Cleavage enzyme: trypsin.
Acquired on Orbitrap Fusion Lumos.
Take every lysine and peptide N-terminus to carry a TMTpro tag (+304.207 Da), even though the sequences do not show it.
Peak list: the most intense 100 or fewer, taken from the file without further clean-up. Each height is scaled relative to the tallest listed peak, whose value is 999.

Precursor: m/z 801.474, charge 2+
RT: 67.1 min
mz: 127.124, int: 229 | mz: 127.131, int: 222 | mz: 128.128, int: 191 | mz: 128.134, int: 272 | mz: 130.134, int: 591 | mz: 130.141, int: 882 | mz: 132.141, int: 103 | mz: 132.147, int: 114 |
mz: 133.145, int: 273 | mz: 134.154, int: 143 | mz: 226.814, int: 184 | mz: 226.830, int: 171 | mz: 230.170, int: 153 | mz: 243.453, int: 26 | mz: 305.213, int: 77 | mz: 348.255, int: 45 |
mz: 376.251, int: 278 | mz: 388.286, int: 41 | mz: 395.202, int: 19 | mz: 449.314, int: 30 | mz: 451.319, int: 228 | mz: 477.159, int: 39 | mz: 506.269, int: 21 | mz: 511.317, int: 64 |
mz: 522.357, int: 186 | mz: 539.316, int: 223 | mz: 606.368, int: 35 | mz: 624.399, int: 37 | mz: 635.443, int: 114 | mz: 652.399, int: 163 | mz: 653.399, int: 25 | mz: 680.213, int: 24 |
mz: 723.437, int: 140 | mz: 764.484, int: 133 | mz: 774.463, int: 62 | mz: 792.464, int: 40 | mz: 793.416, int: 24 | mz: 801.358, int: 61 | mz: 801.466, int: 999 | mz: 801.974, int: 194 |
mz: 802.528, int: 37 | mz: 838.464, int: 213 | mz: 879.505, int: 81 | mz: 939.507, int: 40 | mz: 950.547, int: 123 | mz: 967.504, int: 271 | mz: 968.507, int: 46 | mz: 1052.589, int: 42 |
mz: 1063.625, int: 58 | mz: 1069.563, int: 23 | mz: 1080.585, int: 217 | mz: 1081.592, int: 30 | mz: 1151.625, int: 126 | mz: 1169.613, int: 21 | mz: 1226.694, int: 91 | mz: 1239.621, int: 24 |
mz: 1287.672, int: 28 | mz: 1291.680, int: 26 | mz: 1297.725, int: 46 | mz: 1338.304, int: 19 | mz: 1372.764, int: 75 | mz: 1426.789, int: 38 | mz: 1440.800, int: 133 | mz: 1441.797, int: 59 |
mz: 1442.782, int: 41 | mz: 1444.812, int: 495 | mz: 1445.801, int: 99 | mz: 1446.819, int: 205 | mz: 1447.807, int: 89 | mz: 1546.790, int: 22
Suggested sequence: AYLADEIAK
P(correct): 0.99
Modifications: only the fixed ones
Calculated mass: 1600.9322 Da
Bond coverage: 8 of 8
Cleavage: one end was not made by the enzyme
Residues whose order the peaks leave open: none
Marked peaks: tag reporter at 130.14, tag reporter at 130.13, b1 at 376.25, tag reporter at 133.15, tag reporter at 128.13, b6 at 967.50, tag reporter at 127.12, y1 at 451.32, b2 at 539.32, tag reporter at 127.13, b7 at 1080.59, b5 at 838.46, tag reporter at 128.13, y2 at 522.36, b3 at 652.40, tag reporter at 134.15, b4 at 723.44, y4 at 764.48, b8 at 1151.63, y6 at 950.55, y3 at 635.44, tag reporter at 132.15, tag reporter at 132.14, y8 at 1226.69, y5 at 879.51, cleaved tag at 305.21, a2 at 511.32, y7 at 1063.63, b6 M+1 at 968.51, a1 at 348.26, a7 at 1052.59, precursor-H2O 2+ at 792.46, a6 at 939.51, a3 at 624.40, b7 M+1 at 1081.59, b3 M+1 at 653.40